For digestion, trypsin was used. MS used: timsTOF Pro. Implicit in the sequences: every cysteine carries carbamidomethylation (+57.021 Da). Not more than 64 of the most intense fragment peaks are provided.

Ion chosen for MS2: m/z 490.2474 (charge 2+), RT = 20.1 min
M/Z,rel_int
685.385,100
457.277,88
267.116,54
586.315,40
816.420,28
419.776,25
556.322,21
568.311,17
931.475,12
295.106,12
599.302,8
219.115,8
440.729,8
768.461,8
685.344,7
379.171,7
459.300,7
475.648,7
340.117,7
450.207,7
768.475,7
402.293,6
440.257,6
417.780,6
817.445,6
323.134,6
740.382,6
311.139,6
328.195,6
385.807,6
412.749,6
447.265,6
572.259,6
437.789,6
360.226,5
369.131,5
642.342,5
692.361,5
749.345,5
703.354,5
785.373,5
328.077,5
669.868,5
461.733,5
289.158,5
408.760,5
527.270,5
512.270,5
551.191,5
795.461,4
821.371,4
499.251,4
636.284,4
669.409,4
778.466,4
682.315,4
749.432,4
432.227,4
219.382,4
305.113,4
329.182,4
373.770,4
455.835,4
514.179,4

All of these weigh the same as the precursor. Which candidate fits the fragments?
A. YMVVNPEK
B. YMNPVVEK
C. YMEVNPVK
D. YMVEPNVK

Answer: D, YMVEPNVK. b and y ion matches: 4 for A, 3 for B, 4 for C and 6 for D.

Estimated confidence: 0.99
Fragment matches: y6 at 685.385; y4 at 457.277; a2 at 267.116; y5 at 586.315; y7 at 816.420; y5-H2O at 568.311; b2 at 295.106; y4-NH3 at 440.257; y3 at 360.226